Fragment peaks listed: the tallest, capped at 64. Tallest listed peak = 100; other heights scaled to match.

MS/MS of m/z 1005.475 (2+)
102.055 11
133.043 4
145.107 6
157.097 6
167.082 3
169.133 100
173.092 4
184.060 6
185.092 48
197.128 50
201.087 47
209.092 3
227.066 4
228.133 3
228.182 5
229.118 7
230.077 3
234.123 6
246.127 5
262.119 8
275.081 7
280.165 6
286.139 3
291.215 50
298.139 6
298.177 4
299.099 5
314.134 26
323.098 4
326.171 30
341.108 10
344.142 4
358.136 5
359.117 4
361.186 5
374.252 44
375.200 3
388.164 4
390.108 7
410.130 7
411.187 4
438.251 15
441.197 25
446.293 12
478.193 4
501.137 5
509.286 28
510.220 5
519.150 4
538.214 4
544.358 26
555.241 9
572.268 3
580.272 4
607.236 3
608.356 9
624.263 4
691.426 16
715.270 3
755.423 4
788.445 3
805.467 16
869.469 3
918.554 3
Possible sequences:
* [Acetyl]-AAEPVEDNC[Carbamidomethyl]INFVAM[Oxidation]K[iTRAQ4plex] (prob. 0.99)
Mods: acetylation on the N-terminus, carbamidomethylation on C9, oxidation on M15 and an iTRAQ 4-plex tag on K16
Molecular formula: C83[13C]3H136N21[15N]O29S2
Calculated mass: 2008.9356 Da
Intensity explained: 56%
Backbone bonds with an ion: 9 of 15
Protein match: Interleukin-18 (IL18, Q14116)
Protein positions: 2-17
Taxon: Homo sapiens
Precursor neutral mass: 2008.935 Da
Order not fixed by the main ion series: A1-A2, V5-I10
Ion assignments:
- y1, 291.215
- b2, 185.092
- y2-64, 374.252
- internal-EPV, 326.171
- y3, 509.286
- y4-64, 544.358
- b3, 314.134
- internal-PVED, 441.197
- y5-64, 691.426
- y6-64, 805.467
- y2, 438.251
- Imm-E, 102.055
- internal-EDN-18, 341.108
- y4, 608.356
- internal-PVEDN, 555.241
- internal-DNC[Carbamidomethyl], 390.108
- a2, 157.097
- internal-AEP, 298.139
- internal-NFV, 361.186
- b4, 411.187
- Imm-C(cam), 133.043
- internal-NC[Carbamidomethyl]I, 388.164
- internal-VED, 344.142
- internal-EDNC[Carbamidomethyl], 519.150
- internal-EDN, 359.117
- y5, 755.423
- y7-64, 918.554
- y6, 869.469
- internal-PVEDNC[Carbamidomethyl], 715.270
- b2-18, 167.082
- internal-INF, 375.200
- a3, 286.139

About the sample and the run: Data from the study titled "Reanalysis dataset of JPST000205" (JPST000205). Organism(s): Homo sapiens. Experimental condition: strain: HCT116; material: cells; health: colorectal cancer; itraq mix: metastatic clone (116, 117) vs non-metastatic parent clone (114, 115). Peptides were generated by digestion with trypsin. Acquired on LTQ Orbitrap Velos.